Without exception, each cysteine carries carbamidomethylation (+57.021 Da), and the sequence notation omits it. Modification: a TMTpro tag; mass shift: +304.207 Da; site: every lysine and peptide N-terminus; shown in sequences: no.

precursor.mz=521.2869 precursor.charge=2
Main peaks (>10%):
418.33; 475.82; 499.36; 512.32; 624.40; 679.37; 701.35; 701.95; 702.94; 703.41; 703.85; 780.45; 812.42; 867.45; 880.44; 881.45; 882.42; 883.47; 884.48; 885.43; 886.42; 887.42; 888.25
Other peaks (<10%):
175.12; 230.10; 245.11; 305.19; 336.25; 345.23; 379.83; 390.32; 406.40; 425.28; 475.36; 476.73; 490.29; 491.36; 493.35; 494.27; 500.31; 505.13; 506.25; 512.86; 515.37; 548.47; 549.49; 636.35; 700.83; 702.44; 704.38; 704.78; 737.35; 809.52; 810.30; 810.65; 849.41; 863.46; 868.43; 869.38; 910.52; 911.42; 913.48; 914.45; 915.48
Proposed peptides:
#1 LMSGSSR [98%]
Monoisotopic mass: 1040.5609 Da
Error: -1.6 ppm
Matched intensity: 18%
Bond coverage: 5 of 6
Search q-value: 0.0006
Source protein: FERM domain-containing protein 5 (FRMD5, Q7Z6J6)
Interpreted peaks: parent-H2O++ = 512.32, b1 = 418.33, y6 = 624.40, b6 = 867.45, b5 = 780.45, y5-H2O = 475.36, b6-H2O = 849.41, y2-NH3 = 245.11, y1 = 175.12, b2 = 549.49, y5 = 493.35, b3 = 636.35, a1 = 390.32, b6 isotope = 868.43

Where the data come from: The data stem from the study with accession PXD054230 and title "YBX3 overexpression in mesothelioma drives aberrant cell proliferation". Source species: Homo sapiens. Proteins were subjected to digestion with trypsin. Acquisition: CID on Orbitrap Fusion Lumos. Fragment tolerance: 0.5 m/z.